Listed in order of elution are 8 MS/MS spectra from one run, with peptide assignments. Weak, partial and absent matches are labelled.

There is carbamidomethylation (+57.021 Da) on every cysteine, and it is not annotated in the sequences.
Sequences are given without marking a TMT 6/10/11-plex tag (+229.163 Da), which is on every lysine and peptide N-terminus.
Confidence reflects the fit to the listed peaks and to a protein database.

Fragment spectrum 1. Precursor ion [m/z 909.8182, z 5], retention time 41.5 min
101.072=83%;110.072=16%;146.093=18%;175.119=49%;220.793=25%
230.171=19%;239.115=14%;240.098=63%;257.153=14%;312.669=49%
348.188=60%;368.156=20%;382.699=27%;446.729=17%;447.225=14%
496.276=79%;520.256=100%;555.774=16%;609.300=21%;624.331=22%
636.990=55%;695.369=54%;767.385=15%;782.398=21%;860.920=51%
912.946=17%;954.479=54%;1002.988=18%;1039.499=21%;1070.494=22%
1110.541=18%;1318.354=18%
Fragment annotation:
  101.07 immonium Q
  110.07 immonium H
  175.12 y1
  230.17 cleaved tag
  312.67 b3 2+
  348.19 b4 2+
  382.70 b5-H2O 2+
  446.73 b6-H2O 2+
  447.23 b6-NH3 2+
  496.28 b2
  520.26 b7 2+
  555.77 b8 2+
  624.33 b3
  695.37 b4
  782.40 b5
  912.95 y13-H3PO4 2+
  1039.50 b7
  1110.54 b8
Assignment: EHQASQEAQQQQQQQGLSDQDS[+79.9663]PDEKERSPEM[+15.9949]HR with an M+1 precursor 30%; alternatively EHQASQEAQQQQQQQGLSDQDSPDEKERS[+79.9663]PEM[+15.9949]HR with an M+1 precursor 25%; alternatively something else 45%
The peaks do not settle the modification site.

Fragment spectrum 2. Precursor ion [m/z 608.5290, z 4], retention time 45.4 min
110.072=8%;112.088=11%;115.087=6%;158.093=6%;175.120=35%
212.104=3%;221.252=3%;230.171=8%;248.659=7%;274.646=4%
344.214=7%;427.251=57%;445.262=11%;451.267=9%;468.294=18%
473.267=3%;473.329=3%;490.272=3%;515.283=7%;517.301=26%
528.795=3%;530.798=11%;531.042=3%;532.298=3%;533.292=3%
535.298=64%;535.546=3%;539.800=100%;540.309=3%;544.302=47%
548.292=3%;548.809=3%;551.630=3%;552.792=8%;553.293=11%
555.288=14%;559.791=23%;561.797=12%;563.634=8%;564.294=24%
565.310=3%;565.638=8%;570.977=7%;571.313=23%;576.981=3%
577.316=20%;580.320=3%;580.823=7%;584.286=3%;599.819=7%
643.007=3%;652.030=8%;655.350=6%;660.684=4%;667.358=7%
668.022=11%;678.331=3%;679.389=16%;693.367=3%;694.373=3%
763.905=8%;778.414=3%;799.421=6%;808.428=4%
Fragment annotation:
  112.09 immonium R-NH3
  158.09 y1-NH3
  175.12 y1
  230.17 cleaved tag
  344.21 b2
  427.25 b3-H3PO4
  451.27 y4-NH3
  468.29 y4
  517.30 y9 2+
  565.31 y5-NH3
  580.32 y11-H3PO4 2+
  679.39 y6
Assignment: GGT[+79.9663]PAGS[+79.9663]TRGS[+79.9663]PTRPNPPVR 45%; alternatively GGT[+79.9663]PAGST[+79.9663]RGS[+79.9663]PTRPNPPVR 25%; alternatively GGTPAGS[+79.9663]T[+79.9663]RGS[+79.9663]PTRPNPPVR 15%; alternatively something else 15%
The peaks do not settle the modification site.
Source protein: Dihydropyrimidinase-related protein 3 (Dpysl3, Q62188)

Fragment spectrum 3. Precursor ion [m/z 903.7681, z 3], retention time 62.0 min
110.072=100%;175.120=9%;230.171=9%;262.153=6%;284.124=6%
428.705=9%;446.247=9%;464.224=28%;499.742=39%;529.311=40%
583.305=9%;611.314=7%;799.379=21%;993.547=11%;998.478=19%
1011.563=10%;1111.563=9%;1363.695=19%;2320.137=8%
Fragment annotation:
  110.07 immonium H
  175.12 y1
  230.17 cleaved tag
  262.15 y2
  284.12 int PDA
  446.25 b2
  529.31 y5
  583.31 b3
  993.55 y11-H2O
  1011.56 y11
  1363.70 y15-H3PO4
Assignment: SEHTNGAALHPDAS[+79.9663]PAVAGSPAVSR with an M+1 precursor 40%; alternatively SEHTNGAALHPDASPAVAGS[+79.9663]PAVSR with an M+1 precursor 40%; alternatively SEHT[+79.9663]N[+0.9840]GAALHPDASPAVAGSPAVSR 10%
Source protein: Junctophilin-3 (Jph3, Q9ET77)

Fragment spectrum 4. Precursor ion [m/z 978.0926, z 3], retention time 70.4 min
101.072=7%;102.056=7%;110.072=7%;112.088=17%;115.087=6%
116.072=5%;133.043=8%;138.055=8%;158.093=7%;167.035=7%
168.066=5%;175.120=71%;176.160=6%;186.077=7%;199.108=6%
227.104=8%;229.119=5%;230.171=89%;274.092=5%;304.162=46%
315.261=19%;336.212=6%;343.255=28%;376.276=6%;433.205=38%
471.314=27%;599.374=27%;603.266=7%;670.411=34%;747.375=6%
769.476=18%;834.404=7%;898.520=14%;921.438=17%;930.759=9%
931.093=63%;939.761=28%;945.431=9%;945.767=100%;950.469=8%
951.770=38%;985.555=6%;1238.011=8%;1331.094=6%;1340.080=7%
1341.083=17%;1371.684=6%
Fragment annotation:
  101.07 immonium Q
  102.06 immonium E
  112.09 immonium R-NH3
  133.04 immonium C(cam)
  158.09 y1-NH3
  175.12 y1
  230.17 cleaved tag
  304.16 y2
  315.26 a1
  343.26 b1
  433.21 y3
  471.31 b2
  599.37 b3
  670.41 b4
  769.48 b5
  898.52 b6
  950.47 b15 2+
  985.56 b7
  1371.68 b10
Assignment: IQQAVESCPEEEGGRTS[+79.9663]ESDEER with an M+1 precursor 35%; alternatively IQQAVESCPEEEGGRTSES[+79.9663]DEER with an M+1 precursor 35%; alternatively IQQAVESCPEEEGGRT[+79.9663]SESDEER with an M+1 precursor 25%
The peaks do not settle the modification site.
Source protein: Rho guanine nucleotide exchange factor 28 (Arhgef28, P97433)

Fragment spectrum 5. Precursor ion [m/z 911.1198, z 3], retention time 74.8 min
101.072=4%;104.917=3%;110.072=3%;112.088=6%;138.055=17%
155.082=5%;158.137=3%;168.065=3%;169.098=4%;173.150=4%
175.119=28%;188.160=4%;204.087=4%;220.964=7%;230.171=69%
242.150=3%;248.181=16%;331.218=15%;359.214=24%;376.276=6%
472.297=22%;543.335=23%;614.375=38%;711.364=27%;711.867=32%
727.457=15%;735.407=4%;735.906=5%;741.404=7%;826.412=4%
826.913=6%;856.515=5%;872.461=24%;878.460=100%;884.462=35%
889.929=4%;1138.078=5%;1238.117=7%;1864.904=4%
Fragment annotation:
  101.07 immonium Q
  112.09 immonium R-NH3
  175.12 y1
  230.17 cleaved tag
  331.22 a1
  359.21 b1
  472.30 b2
  543.34 b3
  614.38 b4
  711.36 y13 2+
  711.87 y13 2+ isotope
  727.46 b5
  826.41 y15 2+
  826.91 y15 2+ isotope
Assignment: ELAALQGS[+79.9663]ETPGKGGGSSSSSER with an M+1 precursor 60%; alternatively ELAALQGSET[+79.9663]PGKGGGSSSSSER with an M+1 precursor 20%; alternatively something else 20%
The peaks do not settle the modification site.
Source protein: Muscarinic acetylcholine receptor M1 (Chrm1, P12657)

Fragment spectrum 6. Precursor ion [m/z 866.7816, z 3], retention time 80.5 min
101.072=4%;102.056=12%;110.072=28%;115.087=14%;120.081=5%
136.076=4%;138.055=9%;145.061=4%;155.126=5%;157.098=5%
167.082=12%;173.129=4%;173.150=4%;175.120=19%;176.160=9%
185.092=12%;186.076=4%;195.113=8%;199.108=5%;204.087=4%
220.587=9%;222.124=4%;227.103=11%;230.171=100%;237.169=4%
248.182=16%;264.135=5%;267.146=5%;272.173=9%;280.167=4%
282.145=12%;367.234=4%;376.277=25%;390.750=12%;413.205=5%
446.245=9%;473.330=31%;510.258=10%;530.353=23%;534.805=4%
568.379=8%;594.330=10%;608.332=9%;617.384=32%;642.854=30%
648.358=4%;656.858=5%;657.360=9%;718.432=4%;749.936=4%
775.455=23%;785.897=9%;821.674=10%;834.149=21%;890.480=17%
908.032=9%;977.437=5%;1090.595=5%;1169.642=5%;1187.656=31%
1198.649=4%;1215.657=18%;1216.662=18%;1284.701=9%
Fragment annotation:
  102.06 immonium E
  230.17 cleaved tag
  237.17 y2 2+
  264.14 int PPS-H2O
  282.15 int PPS
  376.28 y1
  413.21 int PSLD
  473.33 y2
  510.26 int PPSLD
  530.35 y3
  568.38 b3-H2O
  594.33 y10 2+
  608.33 b10-H3PO4 2+
  617.38 y4
  642.85 y11 2+
  656.86 b11-H3PO4 2+
  657.36 b11-H3PO4 2+ isotope
  718.43 y5
  775.46 y6
  890.48 y7
  1090.60 y9
  1169.64 y10-H2O
  1187.66 y10
  1215.66 b10-H3PO4
  1216.66 b10-H3PO4 isotope
  1284.70 y11
Assignment: RLSSVSGS[+79.9663]TEPPSLDGTSGPK with an M+1 precursor 40%; alternatively RLSSVSGST[+79.9663]EPPSLDGTSGPK with an M+1 precursor 25%; alternatively RLSSVS[+79.9663]GSTEPPSLDGTSGPK with an M+1 precursor 20%; alternatively RLS[+79.9663]SVSGSTEPPSLDGTSGPK with an M+1 precursor 5%
The peaks do not settle the modification site.
Source protein: Caskin-2 (Caskin2, Q8VHK1)

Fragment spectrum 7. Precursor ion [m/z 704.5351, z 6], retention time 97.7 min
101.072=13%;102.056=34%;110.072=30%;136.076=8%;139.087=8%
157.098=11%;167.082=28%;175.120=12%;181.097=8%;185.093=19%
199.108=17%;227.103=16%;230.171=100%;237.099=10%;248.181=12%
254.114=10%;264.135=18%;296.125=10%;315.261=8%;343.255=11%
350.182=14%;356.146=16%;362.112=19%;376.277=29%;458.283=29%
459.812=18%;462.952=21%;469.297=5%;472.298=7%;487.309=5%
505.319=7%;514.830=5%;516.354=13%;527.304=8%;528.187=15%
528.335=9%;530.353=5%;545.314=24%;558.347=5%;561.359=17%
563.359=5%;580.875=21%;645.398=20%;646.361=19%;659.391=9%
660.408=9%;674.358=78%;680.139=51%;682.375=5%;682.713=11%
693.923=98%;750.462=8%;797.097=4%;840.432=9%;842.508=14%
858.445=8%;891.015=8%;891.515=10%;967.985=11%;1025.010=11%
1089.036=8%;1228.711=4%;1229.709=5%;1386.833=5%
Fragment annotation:
  101.07 immonium Q
  102.06 immonium E
  157.10 int PS-CO
  167.08 int PS-H2O
  185.09 int PS
  199.11 int EP-CO
  227.10 int EP
  230.17 cleaved tag
  315.26 a1
  343.26 b1
  356.15 int PEE
  362.11 int PPS[+79.9663]
  376.28 y1
  458.28 b2
  459.81 y4 2+
  462.95 y8 3+
  487.31 y2-NH3
  516.35 y5 2+
  527.30 b3-H2O
  530.35 int TAK
  545.31 b3
  558.35 int AKE
  561.36 y3
  580.88 y6 2+
  645.40 y7 2+
  646.36 a4
  659.39 int ETAK
  674.36 b4
  682.38 y14 3+
  682.71 y14 3+ isotope
  693.92 y8 2+
  750.46 y9 2+
  840.43 b6-H2O
  842.51 y11 2+
  858.45 b6
  967.99 b14 2+
  1025.01 b15 2+
  1089.04 b16 2+
  1386.83 y8
Assignment: LDSEPSETAKESSDNQPPS[+79.9663]PSLPEELKGQK with an M+1 precursor 95%
Chemical formula: C167[13C]16H299N40[15N]4O66P | Theoretical neutral mass: 4220.1549 Da | Bonds covered: 17 of 29 | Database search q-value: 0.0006 | Source protein: Capping protein-inhibiting regulator of actin dynamics (Cracd, Q5PR69) | Residues the ladder does not order: P5-S6, E7-D14, P17-S19, P20-S21, G28-Q29

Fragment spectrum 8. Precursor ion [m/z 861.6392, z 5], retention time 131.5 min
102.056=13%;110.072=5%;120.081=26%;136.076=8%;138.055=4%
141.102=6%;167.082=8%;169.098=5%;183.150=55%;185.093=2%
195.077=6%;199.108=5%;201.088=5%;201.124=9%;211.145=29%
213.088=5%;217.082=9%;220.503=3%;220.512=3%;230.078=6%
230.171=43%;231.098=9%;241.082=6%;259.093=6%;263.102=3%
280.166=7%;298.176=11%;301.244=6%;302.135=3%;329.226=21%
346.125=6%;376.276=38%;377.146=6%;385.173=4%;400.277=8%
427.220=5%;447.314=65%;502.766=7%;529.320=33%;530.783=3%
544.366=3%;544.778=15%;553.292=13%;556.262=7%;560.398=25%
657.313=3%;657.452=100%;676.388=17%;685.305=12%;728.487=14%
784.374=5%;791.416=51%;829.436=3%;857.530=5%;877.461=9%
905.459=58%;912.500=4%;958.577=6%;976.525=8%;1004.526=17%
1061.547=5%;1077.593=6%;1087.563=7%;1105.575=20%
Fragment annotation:
  102.06 immonium E
  120.08 immonium F
  141.10 int AP-CO
  167.08 int SP-H2O
  169.10 int AP
  183.15 int PL-CO
  185.09 int SP
  201.09 int AE
  201.12 int LS
  211.15 int PL
  213.09 int ET-H2O
  217.08 int SE
  230.08 int N[+0.9840]N
  230.17 cleaved tag
  231.10 int ET
  241.08 int EE-H2O
  259.09 int EE
  263.10 int FN[+0.9840]
  280.17 int PLS-H2O
  298.18 int PLS
  301.24 a1
  302.14 int AET
  329.23 y4 2+
  346.13 int SEE
  376.28 y1
  377.15 int FN[+0.9840]N
  385.17 int PSAE
  400.28 b2
  427.22 int PLSE
  447.31 y2
  529.32 b3
  544.37 int SVK
  556.26 int PLSEE
  560.40 y3
  657.45 y4
  676.39 b4
  685.31 int PLSEEE
  728.49 y5
  791.42 b5
  857.53 y6
  877.46 a6
  905.46 b6
  958.58 y7
  1004.53 b7
  1087.56 b8-H3PO4
Assignment: VAEFN[+0.9840]NVT[+79.9663]PLSEEEVTSVKDM[+15.9949]SPSAETEAPLAK 90%
Chemical formula: C175[13C]12H303N39[15N]3O68PS | Theoretical neutral mass: 4303.1315 Da | Bonds covered: 13 of 32 | Source protein: Microtubule-associated protein 4 (Map4, P27546) | Residues the ladder does not order: V1-A2, T8-E26

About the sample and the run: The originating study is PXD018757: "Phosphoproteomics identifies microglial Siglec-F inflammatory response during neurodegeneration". Species of origin: Mus musculus. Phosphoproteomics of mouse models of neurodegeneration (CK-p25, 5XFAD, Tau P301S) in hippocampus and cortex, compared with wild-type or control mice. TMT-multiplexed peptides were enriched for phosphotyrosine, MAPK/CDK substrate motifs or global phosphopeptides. Sample details: method: TMT labelled, phosphopeptide enrichment, LC-MS/MS. Proteins were cut into peptides with trypsin. Fragmentation was carried out by HCD.